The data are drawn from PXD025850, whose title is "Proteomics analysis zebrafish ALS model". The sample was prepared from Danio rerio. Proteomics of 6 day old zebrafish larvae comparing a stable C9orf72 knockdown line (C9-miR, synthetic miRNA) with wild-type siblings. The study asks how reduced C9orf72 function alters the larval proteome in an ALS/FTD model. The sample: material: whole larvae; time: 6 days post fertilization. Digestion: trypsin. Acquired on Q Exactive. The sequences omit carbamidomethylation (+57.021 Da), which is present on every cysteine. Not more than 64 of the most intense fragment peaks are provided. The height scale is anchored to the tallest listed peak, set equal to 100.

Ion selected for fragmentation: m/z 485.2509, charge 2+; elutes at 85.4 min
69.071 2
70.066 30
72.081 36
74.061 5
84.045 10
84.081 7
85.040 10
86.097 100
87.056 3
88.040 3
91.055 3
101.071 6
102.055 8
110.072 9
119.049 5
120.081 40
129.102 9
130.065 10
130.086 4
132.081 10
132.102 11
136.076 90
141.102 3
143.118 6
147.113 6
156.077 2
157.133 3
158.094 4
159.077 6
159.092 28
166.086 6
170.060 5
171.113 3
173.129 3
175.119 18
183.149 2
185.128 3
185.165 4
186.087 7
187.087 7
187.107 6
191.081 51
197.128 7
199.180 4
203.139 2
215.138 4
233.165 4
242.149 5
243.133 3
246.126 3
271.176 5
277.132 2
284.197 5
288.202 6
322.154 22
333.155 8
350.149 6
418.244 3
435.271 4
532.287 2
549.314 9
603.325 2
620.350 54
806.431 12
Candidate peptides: {"YWANFIR": "99%"}
Mods: none
Calculated mass: 968.4868 Da
Bond coverage: 6 of 6
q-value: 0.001
Source protein: Carboxylesterase 2a isoform X1 (ces2a, A0AC58HU09)
Organism: Danio rerio
Observed mass: 968.487 Da
Marked peaks:
86.097 L/I immonium
87.056 N immonium
120.081 F immonium
136.076 Y immonium
158.094 y1-NH3
159.092 W immonium
175.119 y1
186.087 int(AN)
271.176 y2-NH3
288.202 y2
322.154 a2
333.155 int(ANF)
350.149 b2
418.244 y3-NH3
435.271 y3
532.287 y4-NH3
549.314 y4
603.325 y5-NH3
620.350 y5
806.431 y6